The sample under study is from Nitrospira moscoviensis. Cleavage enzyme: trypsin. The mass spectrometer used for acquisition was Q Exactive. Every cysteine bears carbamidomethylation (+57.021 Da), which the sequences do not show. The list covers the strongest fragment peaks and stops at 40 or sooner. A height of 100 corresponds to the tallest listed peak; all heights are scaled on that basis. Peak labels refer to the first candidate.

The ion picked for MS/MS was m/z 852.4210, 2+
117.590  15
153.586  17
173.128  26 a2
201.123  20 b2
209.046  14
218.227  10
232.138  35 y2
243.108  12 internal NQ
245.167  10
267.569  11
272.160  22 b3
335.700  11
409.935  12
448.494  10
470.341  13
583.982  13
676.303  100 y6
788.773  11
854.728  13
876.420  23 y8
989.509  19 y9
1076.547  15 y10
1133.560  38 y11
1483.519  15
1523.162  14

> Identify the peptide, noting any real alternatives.
- SLAGNQGSLSIPMTN(deam)GR - confident